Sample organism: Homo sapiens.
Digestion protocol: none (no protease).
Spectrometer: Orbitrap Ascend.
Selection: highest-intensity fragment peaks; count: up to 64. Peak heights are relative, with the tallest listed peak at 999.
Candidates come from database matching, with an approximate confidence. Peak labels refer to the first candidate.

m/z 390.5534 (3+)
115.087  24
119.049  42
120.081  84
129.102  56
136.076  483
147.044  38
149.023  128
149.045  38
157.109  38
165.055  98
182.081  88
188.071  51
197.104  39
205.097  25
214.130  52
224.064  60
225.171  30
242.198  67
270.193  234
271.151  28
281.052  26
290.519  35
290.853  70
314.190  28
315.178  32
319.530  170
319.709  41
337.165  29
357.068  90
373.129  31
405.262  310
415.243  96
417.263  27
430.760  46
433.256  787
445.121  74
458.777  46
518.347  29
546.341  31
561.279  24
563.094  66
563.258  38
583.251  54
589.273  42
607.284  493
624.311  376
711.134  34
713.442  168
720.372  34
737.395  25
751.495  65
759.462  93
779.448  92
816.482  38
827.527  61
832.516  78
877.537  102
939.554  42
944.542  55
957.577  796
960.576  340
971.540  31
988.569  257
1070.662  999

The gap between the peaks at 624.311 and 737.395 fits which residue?
Here the gap is 113.084, a match for leucine or isoleucine (L/I) with its residue mass of 113.084.

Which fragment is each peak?
Y immonium at 136.076 | y1 at 182.081 | int. GR at 214.130 | a2 at 242.198 | b2 at 270.193 | int. GRT at 315.178 | a3 at 405.262 | b3-H2O at 415.243 | b7++ at 430.760 | b3 at 433.256 | a4 at 518.347 | b4 at 546.341 | y5-NH3 at 607.284 | y5 at 624.311 | y6-NH3 at 720.372 | y6 at 737.395 | b6 at 759.462 | a8 at 960.576 | b8-NH3 at 971.540 | b8 at 988.569

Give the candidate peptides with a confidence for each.
RLYIGRTQY, 99%

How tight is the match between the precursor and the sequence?
We calculate m/z 390.5524, so the error is +2.6 ppm.

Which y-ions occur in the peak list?
y1, y5 and y6.

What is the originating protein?
Serine/threonine-protein kinase/endoribonuclease IRE2 (ERN2, Q76MJ5), residues 156 to 164.